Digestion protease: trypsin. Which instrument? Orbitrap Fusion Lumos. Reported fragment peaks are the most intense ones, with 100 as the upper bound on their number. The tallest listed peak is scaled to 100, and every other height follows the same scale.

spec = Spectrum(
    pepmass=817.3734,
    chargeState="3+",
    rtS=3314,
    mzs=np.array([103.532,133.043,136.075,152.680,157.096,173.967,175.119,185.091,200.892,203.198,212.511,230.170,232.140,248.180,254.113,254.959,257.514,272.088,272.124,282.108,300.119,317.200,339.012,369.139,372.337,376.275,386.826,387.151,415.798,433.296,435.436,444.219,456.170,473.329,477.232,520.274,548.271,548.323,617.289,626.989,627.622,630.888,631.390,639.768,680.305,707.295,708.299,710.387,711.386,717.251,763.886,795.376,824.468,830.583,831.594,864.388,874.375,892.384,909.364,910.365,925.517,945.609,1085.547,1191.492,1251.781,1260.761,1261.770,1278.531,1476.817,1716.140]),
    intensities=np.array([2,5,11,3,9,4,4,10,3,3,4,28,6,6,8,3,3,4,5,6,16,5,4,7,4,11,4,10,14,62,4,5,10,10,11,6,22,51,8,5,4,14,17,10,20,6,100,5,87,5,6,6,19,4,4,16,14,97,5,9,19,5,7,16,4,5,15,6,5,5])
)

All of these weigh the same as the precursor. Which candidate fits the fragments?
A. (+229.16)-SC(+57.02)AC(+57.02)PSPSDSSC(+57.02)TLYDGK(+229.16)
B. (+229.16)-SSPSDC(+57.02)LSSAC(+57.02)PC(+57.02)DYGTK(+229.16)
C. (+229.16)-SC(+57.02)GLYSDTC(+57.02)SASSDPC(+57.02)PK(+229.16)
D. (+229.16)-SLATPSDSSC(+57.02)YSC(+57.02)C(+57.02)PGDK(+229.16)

A; (+229.16)-SC(+57.02)AC(+57.02)PSPSDSSC(+57.02)TLYDGK(+229.16). Number of matched b and y ions: 14 for A, 3 for B, 4 for C and 3 for D.

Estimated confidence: 99%
Identified fragments:
imm C(cam)	133.043
imm Y	136.075
int. PS-CO	157.096
int. PS	185.091
tag ion	230.170
int. SPS-H2O	254.113
int. SPS	272.124
int. PSD-H2O	282.108
int. PSD	300.119
b1	317.200
y1	376.275
int. SPSD	387.151
y2	433.296
b2	477.232
a3	520.274
b3	548.271
y3	548.323
a4	680.305
b4	708.299
y4	711.386
y5	824.468
a6	864.388
b6-H2O	874.375
b6	892.384
y6	925.517
y7	1085.547
b9	1191.492
b10	1278.531